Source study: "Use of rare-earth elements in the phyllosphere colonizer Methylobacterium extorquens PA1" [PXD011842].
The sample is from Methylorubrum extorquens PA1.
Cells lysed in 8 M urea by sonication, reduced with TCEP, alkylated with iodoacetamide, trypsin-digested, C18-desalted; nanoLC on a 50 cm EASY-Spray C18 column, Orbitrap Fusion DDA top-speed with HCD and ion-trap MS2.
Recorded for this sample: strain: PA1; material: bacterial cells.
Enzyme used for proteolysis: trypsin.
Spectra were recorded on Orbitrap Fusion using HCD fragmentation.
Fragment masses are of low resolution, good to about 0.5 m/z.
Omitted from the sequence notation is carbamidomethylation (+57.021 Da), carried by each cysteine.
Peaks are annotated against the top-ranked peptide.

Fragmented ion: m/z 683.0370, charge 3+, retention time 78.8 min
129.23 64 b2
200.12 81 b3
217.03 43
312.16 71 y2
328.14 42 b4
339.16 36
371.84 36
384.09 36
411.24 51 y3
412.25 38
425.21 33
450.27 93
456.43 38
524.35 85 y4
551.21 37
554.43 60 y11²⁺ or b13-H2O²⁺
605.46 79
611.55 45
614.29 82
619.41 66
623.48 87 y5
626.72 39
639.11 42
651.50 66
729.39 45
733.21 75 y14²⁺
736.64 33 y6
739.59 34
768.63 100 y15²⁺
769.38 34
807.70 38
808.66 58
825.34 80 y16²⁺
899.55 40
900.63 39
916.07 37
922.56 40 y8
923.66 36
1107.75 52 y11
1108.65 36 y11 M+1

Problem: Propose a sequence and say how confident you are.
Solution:
- AGAQALADLEGGADALVLVHR (0.99)